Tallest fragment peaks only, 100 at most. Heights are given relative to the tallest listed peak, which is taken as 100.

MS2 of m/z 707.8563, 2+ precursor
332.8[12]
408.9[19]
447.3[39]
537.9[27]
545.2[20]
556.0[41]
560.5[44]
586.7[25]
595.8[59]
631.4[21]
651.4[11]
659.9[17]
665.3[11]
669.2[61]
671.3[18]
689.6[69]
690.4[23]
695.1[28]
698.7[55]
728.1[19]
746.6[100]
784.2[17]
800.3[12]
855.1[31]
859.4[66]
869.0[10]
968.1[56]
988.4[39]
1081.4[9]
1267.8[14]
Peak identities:
- y3 +GEK, 332.8
- y4 +N, 447.3
- y5 +L, 560.5
- y6 +A, 631.4
- y7 +D, 746.6
- y8 +L, 859.4
- y9 +E, 988.4
- y10^2 +T, 545.2
- y11^2 +T, 595.8
- b5, 556.0
- b6 +L, 669.2
- b7 +D, 784.2
- b8 +A, 855.1
- y7-H2O, 728.1
- y11-H2O^2, 586.7
- b4-H2O, 408.9
- b6-H2O, 651.4
- prec-H2O^2, 698.7
Best match: (pyro)-QITTELDALNGEK
Confidence: secure
Alternative assignments: none close
PTMs: cyclisation to pyroglutamate on the N-terminus
Molecular formula: C60H99N15O24
Precursor mass error: -0.5 ppm
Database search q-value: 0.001
Source protein: Os02g0822800 protein (Os02g0822800, Q5SMT1)

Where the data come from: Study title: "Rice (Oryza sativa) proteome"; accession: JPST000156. Sample from Oryza sativa. Experimental condition: material: undifferentiated cultured cells; extract: tryptic digest; fraction: SCX fraction 2. The proteins were cleaved with trypsin. Measured on LTQ Orbitrap. Fragment m/z values are accurate only to about 0.5.